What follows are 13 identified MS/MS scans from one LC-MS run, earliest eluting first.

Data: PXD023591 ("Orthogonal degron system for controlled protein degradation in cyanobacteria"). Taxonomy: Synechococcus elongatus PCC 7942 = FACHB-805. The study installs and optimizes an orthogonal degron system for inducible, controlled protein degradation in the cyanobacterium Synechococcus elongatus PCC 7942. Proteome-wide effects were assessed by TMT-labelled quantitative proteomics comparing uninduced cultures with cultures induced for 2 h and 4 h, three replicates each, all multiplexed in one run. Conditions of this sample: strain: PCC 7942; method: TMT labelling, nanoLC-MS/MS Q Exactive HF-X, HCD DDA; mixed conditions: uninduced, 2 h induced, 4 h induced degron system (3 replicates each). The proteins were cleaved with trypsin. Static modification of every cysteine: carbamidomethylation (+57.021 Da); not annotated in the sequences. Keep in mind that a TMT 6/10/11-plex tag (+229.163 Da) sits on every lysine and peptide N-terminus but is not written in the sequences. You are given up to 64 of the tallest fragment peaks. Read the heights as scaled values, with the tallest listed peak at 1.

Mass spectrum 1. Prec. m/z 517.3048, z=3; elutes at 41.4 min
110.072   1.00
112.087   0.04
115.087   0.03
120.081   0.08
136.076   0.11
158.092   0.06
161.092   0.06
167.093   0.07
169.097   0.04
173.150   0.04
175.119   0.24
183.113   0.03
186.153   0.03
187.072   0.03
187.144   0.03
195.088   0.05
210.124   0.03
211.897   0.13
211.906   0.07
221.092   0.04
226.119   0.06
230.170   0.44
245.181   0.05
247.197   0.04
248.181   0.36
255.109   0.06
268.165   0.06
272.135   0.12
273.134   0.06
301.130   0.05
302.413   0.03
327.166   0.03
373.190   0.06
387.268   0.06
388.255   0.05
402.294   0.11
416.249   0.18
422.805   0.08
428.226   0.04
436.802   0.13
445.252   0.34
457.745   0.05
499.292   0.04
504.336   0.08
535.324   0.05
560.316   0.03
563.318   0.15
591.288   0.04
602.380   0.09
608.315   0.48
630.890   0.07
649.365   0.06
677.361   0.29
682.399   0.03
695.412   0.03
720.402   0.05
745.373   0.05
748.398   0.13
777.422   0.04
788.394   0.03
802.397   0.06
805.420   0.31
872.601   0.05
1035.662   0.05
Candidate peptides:
- KVSVYPAGEAA	0.90
Matched intensity: 16%
Annotated peaks:
- imm(Y), 136.076
- y2, 161.092
- cleaved tag, 230.170
- b3^2+, 387.268
- b4^2+, 436.802
- b7^2+, 602.380
- b8^2+, 630.890
- b9^2+, 695.412
- b4, 872.601
- b5, 1035.662
Likely also present: WFNAGHYGVNR [z=3] - y1 175.119, y4 445.252, b2 563.318, y5 608.315, b3 677.361, y6 745.373, b4 748.398, y7 802.397, b5 805.420

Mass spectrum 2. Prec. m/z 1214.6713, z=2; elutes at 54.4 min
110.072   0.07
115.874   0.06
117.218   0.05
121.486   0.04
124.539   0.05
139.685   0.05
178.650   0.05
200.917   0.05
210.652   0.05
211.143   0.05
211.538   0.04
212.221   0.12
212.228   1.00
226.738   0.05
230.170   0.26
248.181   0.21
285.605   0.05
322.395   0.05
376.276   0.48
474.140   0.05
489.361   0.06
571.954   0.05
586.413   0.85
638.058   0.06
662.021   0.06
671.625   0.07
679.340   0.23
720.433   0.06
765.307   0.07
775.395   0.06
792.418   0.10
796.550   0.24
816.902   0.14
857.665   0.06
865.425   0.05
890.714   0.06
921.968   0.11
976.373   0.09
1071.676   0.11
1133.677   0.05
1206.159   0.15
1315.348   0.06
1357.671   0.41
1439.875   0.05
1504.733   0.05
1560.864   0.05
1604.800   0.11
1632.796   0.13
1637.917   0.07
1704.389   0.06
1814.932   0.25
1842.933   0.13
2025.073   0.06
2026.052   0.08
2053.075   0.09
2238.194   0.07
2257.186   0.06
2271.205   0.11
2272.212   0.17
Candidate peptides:
- QYRDEIHADFQPLPIK	0.99
Matched intensity: 55%
Annotated peaks:
- imm(H), 110.072
- int. PL, 211.143
- cleaved tag, 230.170
- y1, 376.276
- y2, 489.361
- y3, 586.413
- b9^2+, 679.340
- b4-17, 775.395
- b4, 792.418
- y5, 796.550
- b11^2+, 816.902
- b12^2+, 865.425
- b13^2+, 921.968
- y7, 1071.676
- p-17^2+, 1206.159
- b9, 1357.671
- b10, 1504.733
- a11, 1604.800
- b11, 1632.796
- a13, 1814.932
- b13, 1842.933
- a15, 2025.073
- b15, 2053.075

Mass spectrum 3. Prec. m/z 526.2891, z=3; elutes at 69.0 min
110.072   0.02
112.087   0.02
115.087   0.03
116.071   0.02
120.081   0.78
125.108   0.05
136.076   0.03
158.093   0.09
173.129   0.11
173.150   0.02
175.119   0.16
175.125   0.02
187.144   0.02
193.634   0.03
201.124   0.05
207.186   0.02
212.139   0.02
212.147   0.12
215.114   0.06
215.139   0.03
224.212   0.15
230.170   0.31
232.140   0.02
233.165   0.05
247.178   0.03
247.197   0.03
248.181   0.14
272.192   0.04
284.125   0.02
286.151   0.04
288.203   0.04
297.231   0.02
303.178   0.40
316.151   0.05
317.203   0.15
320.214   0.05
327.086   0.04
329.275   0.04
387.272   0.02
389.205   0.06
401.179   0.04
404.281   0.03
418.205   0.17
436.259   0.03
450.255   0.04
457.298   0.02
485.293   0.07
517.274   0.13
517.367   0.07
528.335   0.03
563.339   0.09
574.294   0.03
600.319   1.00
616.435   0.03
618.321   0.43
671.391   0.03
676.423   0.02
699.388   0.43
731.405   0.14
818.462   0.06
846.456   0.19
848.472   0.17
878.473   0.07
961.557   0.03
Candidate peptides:
- SPADVFITVDAGR	0.99
Matched intensity: 76%
Annotated peaks:
- imm(R-17), 112.087
- imm(F), 120.081
- y1-17, 158.093
- int. TV-28, 173.129
- y1, 175.119
- int. IT-28, 187.144
- int. TV, 201.124
- y2-17, 215.114
- int. IT, 215.139
- cleaved tag, 230.170
- y2, 232.140
- int. PAD, 284.125
- y3-17, 286.151
- y3, 303.178
- int. TVD, 316.151
- b1, 317.203
- y4-17, 401.179
- y4, 418.205
- a3, 457.298
- b3, 485.293
- y5, 517.274
- b4, 600.319
- y6, 618.321
- a5, 671.391
- b5, 699.388
- y7, 731.405
- a6, 818.462
- b6, 846.456
- y8, 878.473

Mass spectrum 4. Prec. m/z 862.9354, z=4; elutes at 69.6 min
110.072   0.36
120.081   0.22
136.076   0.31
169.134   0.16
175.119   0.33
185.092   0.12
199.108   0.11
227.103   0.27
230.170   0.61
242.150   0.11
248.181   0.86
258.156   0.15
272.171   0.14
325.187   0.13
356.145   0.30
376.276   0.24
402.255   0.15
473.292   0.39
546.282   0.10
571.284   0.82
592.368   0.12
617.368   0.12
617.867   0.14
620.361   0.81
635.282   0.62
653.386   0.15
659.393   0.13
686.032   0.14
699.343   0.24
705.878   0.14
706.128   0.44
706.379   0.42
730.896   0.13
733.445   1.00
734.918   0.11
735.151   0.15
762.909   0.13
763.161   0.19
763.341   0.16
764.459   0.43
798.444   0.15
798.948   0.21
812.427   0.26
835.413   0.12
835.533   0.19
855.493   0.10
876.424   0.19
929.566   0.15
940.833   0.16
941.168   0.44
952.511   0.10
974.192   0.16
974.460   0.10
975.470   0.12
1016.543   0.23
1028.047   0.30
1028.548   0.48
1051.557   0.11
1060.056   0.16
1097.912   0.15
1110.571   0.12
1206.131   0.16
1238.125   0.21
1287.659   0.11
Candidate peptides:
- TAAFLPVQEM[Oxidation]SINRVESPEEVLQPSEM[Oxidation]R	0.90
Matched intensity: 44%
Annotated peaks:
- imm(F), 120.081
- y1, 175.119
- cleaved tag, 230.170
- y2-64, 258.156
- int. PVQ, 325.187
- int. PEE, 356.145
- b2, 402.255
- b3, 473.292
- y5-64, 571.284
- a4, 592.368
- b4, 620.361
- y5, 635.282
- y6-64, 699.343
- b5, 733.445
- y6, 763.341
- y7-64, 812.427
- y7, 876.424
- b7, 929.566
- b16^2+, 1016.543
- b17^2+, 1060.056

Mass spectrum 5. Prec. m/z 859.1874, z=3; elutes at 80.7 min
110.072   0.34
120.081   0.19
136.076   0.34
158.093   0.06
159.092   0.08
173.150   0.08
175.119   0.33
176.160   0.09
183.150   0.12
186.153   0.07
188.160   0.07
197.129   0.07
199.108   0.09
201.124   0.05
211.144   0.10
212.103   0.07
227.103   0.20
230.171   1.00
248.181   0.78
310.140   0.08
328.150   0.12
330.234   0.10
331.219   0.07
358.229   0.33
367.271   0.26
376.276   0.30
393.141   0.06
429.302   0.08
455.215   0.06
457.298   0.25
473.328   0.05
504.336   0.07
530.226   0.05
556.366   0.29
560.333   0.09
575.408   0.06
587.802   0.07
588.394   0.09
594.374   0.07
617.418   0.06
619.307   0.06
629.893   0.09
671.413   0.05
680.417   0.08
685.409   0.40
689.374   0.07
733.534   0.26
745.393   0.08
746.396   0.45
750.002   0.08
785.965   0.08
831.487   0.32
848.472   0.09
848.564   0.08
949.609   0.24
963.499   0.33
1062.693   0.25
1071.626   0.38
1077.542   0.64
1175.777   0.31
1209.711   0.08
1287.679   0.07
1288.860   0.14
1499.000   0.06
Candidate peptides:
- QVVEYDNPLILLTDKK	0.99
Matched intensity: 56%
Annotated peaks:
- imm(Y), 136.076
- int. PL-28, 183.150
- int. PL, 211.144
- int. NP, 212.103
- cleaved tag, 230.171
- a1, 330.234
- b1, 358.229
- y2^2+, 367.271
- y1, 376.276
- int. YDN, 393.141
- a2, 429.302
- b2, 457.298
- b3, 556.366
- y6^2+, 588.394
- b4, 685.409
- y2, 733.534
- y9^2+, 750.002
- b5, 848.472
- y3, 848.564
- y4, 949.609
- b6, 963.499
- y5, 1062.693
- b7, 1077.542
- y6, 1175.777
- b9, 1287.679
- y7, 1288.860
- y9, 1499.000

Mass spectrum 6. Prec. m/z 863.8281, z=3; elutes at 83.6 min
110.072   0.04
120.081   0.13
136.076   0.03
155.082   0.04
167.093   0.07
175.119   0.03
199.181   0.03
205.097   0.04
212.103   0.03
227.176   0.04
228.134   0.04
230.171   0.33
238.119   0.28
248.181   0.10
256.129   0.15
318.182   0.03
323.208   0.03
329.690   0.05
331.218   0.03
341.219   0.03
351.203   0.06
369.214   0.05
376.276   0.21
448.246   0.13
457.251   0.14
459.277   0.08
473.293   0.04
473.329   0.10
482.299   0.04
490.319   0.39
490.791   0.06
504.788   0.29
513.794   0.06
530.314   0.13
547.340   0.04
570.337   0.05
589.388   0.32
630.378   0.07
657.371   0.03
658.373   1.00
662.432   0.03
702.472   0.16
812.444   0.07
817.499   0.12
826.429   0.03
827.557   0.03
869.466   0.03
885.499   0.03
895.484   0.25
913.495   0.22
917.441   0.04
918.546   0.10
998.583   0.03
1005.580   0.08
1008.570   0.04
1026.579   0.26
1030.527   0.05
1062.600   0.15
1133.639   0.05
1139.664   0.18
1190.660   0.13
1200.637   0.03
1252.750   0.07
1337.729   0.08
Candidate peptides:
- TQAQPGTLLLFGAGSTDIVNK	0.99
Matched intensity: 77%
Annotated peaks:
- imm(F), 120.081
- int. PG, 155.082
- int. LL-28, 199.181
- int. FG, 205.097
- int. LL, 227.176
- cleaved tag, 230.171
- int. PGT-18, 238.119
- int. PGT, 256.129
- int. LFG, 318.182
- b1, 331.218
- int. PGTL, 369.214
- y1, 376.276
- b2, 459.277
- y2-17, 473.293
- int. PGTLL, 482.299
- y2, 490.319
- b3, 530.314
- y3, 589.388
- a4, 630.378
- b4, 658.373
- y4, 702.472
- b6, 812.444
- y5, 817.499
- a7, 885.499
- b7-18, 895.484
- b7, 913.495
- y6, 918.546
- a8, 998.583
- y7, 1005.580
- b8-18, 1008.570
- b8, 1026.579
- y8, 1062.600
- y9, 1133.639
- b9, 1139.664
- y10, 1190.660
- b10, 1252.750
- y11, 1337.729

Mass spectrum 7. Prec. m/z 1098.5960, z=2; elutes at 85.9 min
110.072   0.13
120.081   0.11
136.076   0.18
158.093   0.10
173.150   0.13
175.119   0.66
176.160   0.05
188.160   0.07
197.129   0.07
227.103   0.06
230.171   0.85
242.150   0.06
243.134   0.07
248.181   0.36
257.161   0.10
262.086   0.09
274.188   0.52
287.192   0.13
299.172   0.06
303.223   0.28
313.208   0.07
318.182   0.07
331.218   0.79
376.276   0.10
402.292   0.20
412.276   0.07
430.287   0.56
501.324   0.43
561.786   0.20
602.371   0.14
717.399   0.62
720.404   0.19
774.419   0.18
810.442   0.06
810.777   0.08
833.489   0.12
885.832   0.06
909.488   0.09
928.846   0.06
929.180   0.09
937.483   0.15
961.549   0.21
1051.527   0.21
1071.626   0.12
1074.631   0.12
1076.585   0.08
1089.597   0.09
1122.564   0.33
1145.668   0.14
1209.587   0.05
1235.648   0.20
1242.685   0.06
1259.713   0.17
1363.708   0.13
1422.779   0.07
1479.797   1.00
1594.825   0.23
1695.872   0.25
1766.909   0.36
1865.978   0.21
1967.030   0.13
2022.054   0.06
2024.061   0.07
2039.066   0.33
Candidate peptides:
- TVATDGYNAIQIGFLEVR	0.99
Matched intensity: 80%
Annotated peaks:
- imm(F), 120.081
- imm(Y), 136.076
- y1-17, 158.093
- y1, 175.119
- cleaved tag, 230.171
- int. IQ, 242.150
- int. LE, 243.134
- y2-17, 257.161
- y2, 274.188
- int. NAI, 299.172
- a1, 303.223
- int. IGF, 318.182
- b1, 331.218
- a2, 402.292
- b2-18, 412.276
- b2, 430.287
- b3, 501.324
- b4, 602.371
- b5, 717.399
- y6, 720.404
- b6, 774.419
- y7, 833.489
- a7, 909.488
- b7, 937.483
- y8, 961.549
- b8, 1051.527
- y9, 1074.631
- p-18^2+, 1089.597
- b9, 1122.564
- y10, 1145.668
- b10, 1235.648
- y11-17, 1242.685
- y11, 1259.713
- b11, 1363.708
- y12, 1422.779
- y13, 1479.797
- y14, 1594.825
- y15, 1695.872
- y16, 1766.909
- y17, 1865.978

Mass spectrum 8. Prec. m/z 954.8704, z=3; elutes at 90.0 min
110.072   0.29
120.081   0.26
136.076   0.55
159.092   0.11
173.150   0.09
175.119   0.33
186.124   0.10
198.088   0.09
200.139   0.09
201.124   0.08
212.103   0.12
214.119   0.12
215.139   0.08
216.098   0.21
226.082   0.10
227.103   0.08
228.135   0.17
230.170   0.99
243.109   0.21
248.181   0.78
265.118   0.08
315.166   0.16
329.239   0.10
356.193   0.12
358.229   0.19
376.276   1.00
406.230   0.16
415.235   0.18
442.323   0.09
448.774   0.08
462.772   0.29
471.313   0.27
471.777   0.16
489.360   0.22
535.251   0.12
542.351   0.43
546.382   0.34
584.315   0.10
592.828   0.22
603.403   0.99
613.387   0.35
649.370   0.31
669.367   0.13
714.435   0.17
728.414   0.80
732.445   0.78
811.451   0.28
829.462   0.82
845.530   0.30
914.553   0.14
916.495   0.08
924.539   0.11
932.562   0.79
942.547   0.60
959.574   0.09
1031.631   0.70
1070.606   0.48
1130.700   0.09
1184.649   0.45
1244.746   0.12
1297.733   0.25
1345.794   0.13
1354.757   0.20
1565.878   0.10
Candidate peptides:
- GALAADTLQNLGYTNVVSIEGGLK	0.99
Matched intensity: 77%
Annotated peaks:
- imm(Y), 136.076
- int. NV-28, 186.124
- int. TN-18, 198.088
- int. NL-28, 200.139
- int. SI, 201.124
- int. NV, 214.119
- int. TL, 215.139
- int. TN, 216.098
- int. NL, 228.135
- cleaved tag, 230.170
- int. QN, 243.109
- int. YT, 265.118
- int. TNV, 315.166
- int. LQN, 356.193
- b2, 358.229
- y1, 376.276
- b3, 471.313
- y2, 489.360
- b4, 542.351
- y3, 546.382
- y4, 603.403
- b5, 613.387
- y5-18, 714.435
- b6, 728.414
- y5, 732.445
- b7-18, 811.451
- b7, 829.462
- y6, 845.530
- y7-18, 914.553
- b8-18, 924.539
- y7, 932.562
- b8, 942.547
- y8, 1031.631
- b9, 1070.606
- y9, 1130.700
- b10, 1184.649
- y10, 1244.746
- b11, 1297.733
- y11, 1345.794
- b12, 1354.757
- y13, 1565.878

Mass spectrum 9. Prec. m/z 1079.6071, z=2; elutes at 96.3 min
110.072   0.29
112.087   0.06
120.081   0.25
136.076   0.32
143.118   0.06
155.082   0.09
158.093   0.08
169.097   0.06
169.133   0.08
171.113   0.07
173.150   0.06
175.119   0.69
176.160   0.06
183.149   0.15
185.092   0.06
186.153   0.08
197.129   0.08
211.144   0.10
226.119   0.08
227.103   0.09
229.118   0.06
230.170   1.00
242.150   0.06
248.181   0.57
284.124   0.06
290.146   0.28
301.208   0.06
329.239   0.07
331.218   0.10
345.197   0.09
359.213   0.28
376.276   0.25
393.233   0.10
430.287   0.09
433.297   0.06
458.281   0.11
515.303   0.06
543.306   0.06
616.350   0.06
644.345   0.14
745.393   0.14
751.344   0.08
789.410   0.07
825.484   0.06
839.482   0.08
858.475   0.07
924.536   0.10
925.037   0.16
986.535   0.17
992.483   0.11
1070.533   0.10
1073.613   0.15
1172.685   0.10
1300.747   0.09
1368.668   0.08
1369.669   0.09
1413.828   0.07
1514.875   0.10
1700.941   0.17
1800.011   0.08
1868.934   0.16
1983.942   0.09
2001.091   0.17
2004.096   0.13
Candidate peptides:
- EVGETLQVGSAALCLLIR	0.99
Matched intensity: 42%
Annotated peaks:
- imm(R-17), 112.087
- y1-17, 158.093
- y1, 175.119
- cleaved tag, 230.170
- a1, 331.218
- b1, 359.213
- a2, 430.287
- b2, 458.281
- b3, 515.303
- a4, 616.350
- b4, 644.345
- b5, 745.393
- b6, 858.475
- b7, 986.535
- y10, 1073.613
- y11, 1172.685
- y12, 1300.747
- y13, 1413.828
- y14, 1514.875
- y16, 1700.941
- y17, 1800.011

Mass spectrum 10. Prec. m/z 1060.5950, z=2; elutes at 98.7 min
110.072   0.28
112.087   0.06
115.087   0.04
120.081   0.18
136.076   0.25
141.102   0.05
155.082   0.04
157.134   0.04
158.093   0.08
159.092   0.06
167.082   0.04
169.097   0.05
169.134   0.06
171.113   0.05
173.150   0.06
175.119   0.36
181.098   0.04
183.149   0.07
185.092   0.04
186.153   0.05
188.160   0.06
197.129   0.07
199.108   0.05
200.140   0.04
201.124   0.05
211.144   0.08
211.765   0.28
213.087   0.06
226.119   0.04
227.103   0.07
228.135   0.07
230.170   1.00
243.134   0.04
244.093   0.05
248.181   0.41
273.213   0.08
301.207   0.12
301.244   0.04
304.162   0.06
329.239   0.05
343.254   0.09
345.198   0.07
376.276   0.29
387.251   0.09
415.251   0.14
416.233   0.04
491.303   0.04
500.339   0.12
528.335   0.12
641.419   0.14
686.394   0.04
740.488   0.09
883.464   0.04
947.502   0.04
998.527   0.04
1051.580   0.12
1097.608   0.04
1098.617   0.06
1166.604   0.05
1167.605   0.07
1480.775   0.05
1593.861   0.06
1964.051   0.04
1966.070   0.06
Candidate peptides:
- ANILVVDDSSLYLELAR	0.99
Matched intensity: 42%
Annotated peaks:
- imm(R-17), 112.087
- imm(Y), 136.076
- y1-17, 158.093
- y1, 175.119
- cleaved tag, 230.170
- a1, 273.213
- b1, 301.207
- b2, 415.251
- a3, 500.339
- b3, 528.335
- b4, 641.419
- b5, 740.488
- y9, 1051.580
- y10, 1166.604
- y10 13C, 1167.605

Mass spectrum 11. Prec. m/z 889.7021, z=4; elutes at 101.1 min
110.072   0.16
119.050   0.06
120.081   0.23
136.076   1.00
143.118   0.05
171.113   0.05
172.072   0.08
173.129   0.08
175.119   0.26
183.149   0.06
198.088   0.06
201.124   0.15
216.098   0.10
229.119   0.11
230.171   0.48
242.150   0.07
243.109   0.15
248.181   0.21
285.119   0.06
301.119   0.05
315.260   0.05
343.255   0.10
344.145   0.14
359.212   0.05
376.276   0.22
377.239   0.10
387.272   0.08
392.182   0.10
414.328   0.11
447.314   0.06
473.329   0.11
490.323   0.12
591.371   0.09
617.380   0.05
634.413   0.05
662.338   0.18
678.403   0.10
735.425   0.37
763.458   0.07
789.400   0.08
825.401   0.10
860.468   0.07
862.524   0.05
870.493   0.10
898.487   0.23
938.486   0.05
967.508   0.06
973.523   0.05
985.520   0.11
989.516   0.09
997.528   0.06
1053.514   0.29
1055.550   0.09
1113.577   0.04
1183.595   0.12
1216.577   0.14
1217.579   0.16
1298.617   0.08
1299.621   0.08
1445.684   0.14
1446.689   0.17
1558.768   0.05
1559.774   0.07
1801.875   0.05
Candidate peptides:
- FLTSGYSQSLDDLVNGAIFDEGHNEMVLVR	0.99
Matched intensity: 66%
Annotated peaks:
- imm(H), 110.072
- imm(F), 120.081
- imm(Y), 136.076
- int. NG, 172.072
- int. SL-28, 173.129
- y1, 175.119
- int. SQ-18, 198.088
- int. SL, 201.124
- int. SQ, 216.098
- int. LD, 229.119
- cleaved tag, 230.171
- int. GAI, 242.150
- int. NGA, 243.109
- int. LDD, 344.145
- b1, 377.239
- y3, 387.272
- b2, 490.323
- b3, 591.371
- y5, 617.380
- b4, 678.403
- b5, 735.425
- y7, 860.468
- a6, 870.493
- b6, 898.487
- b7-18, 967.508
- b7, 985.520
- y8, 997.528
- b8, 1113.577
- y10, 1183.595
- y11, 1298.617
- y11 13C, 1299.621
- y12, 1445.684
- y12 13C, 1446.689
- y13, 1558.768
- y13 13C, 1559.774

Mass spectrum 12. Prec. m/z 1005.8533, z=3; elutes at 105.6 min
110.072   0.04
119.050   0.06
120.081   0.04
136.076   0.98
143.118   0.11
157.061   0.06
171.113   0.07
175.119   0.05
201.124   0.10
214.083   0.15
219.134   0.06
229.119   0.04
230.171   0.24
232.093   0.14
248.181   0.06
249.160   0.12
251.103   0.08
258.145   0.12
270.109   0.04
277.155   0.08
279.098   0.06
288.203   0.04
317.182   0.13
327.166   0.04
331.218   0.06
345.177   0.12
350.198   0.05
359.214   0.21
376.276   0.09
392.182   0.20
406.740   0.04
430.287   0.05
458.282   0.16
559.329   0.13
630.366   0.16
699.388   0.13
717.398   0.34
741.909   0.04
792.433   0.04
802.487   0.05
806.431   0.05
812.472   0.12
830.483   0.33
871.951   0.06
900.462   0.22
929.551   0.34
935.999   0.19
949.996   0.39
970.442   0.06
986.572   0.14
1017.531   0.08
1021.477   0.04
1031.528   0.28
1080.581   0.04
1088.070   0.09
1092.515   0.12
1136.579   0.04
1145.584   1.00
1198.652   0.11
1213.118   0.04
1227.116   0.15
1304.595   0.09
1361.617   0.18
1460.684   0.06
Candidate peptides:
- EVTASLVGPDAGREMGVYLDYISSGLS	0.90
Matched intensity: 82%
Annotated peaks:
- imm(Y), 136.076
- int. GL-28, 143.118
- int. GL, 171.113
- y2-18, 201.124
- int. SSG-18, 214.083
- y2, 219.134
- int. LD, 229.119
- cleaved tag, 230.171
- int. SSG, 232.093
- int. YL-28, 249.160
- int. DY-28, 251.103
- y3-18, 258.145
- int. GPD, 270.109
- int. YL, 277.155
- int. DY, 279.098
- a1, 331.218
- y4-18, 345.177
- b1, 359.214
- int. YLD, 392.182
- a2, 430.287
- b2, 458.282
- b3, 559.329
- b4, 630.366
- b5-18, 699.388
- b5, 717.398
- b13^2+, 741.909
- a6, 802.487
- b14^2+, 806.431
- b6-18, 812.472
- b6, 830.483
- b15^2+, 871.951
- b16^2+, 900.462
- b7, 929.551
- b17^2+, 949.996
- b8, 986.572
- b18^2+, 1031.528
- b19^2+, 1088.070
- b20-18^2+, 1136.579
- b20^2+, 1145.584
- b10, 1198.652
- b21^2+, 1227.116

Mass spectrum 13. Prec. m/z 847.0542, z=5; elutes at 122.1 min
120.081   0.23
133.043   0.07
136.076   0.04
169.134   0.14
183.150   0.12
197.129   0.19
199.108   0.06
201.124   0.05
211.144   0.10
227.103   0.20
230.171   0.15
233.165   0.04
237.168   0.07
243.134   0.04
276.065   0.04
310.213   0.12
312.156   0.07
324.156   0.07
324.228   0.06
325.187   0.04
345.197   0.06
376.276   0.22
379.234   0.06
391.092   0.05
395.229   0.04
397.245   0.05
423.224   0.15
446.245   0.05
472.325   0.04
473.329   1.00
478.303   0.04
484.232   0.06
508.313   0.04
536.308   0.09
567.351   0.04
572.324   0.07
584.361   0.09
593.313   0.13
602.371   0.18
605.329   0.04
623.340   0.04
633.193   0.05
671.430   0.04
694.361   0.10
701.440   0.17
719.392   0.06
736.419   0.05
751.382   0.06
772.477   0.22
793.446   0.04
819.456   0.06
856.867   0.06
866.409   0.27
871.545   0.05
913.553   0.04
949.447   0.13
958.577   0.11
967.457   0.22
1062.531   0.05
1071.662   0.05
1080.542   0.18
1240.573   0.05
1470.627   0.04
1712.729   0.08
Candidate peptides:
- DTFTGDTLCDDQNPIILESLFIPEPVISVAVEPK	0.99
Matched intensity: 86%
Annotated peaks:
- imm(F), 120.081
- imm(C(cam)), 133.043
- int. PV-28, 169.134
- int. PI-28, 183.150
- int. PV, 197.129
- int. PE-28, 199.108
- int. SL, 201.124
- int. PI, 211.144
- int. PE, 227.103
- cleaved tag, 230.171
- y2^2+, 237.168
- int. LE, 243.134
- int. CD, 276.065
- int. PVI, 310.213
- int. PEP, 324.156
- int. PII, 324.228
- int. NPI, 325.187
- b1, 345.197
- y1, 376.276
- int. CDD, 391.092
- int. PVIS, 397.245
- int. PEPV, 423.224
- b2, 446.245
- y2, 473.329
- int. PEPVI, 536.308
- int. PVISVA, 567.351
- y3-18, 584.361
- b3, 593.313
- y3, 602.371
- int. PEPVIS, 623.340
- b4, 694.361
- y4, 701.440
- b5, 751.382
- y5, 772.477
- b6, 866.409
- y6, 871.545
- b7-18, 949.447
- y7, 958.577
- b7, 967.457
- b8-18, 1062.531
- y8, 1071.662
- b8, 1080.542
- b9, 1240.573
- b11, 1470.627
- b13, 1712.729